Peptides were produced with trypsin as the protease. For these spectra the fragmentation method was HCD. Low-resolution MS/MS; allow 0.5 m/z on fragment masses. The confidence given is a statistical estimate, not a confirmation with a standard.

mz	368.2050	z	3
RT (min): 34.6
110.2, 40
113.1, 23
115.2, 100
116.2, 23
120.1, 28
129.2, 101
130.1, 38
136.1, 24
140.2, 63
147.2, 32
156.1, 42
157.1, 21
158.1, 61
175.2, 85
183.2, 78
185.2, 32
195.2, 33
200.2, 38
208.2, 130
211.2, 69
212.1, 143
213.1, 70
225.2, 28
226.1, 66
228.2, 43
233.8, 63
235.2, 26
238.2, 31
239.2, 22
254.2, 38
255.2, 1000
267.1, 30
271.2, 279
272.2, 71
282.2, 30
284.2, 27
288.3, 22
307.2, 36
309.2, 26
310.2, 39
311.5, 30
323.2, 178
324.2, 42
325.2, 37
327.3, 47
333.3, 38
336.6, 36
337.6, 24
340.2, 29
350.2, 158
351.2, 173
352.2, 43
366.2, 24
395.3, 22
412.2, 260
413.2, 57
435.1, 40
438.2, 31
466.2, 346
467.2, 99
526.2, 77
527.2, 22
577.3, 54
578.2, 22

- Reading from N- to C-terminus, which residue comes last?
  R, that is, arginine.

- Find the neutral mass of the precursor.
  It comes to 1101.593 Da, via (m/z − 1.00728) × 3.

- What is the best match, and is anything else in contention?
  KAPDPQPPPR
P(correct): 0.99

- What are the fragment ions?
  b5^2 (255.2), y4 (466.2), b4 (412.2), y3-18 (351.2), y4 M+1 (467.2), y1 (175.2), b4 M+1 (413.2), b2 (200.2)

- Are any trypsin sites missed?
  1 missed: after K1.

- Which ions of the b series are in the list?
  b2, b4 and b5.

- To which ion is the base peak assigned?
  m/z 255.2: b5^2, the first 5 residues (KAPDP), charge 2+.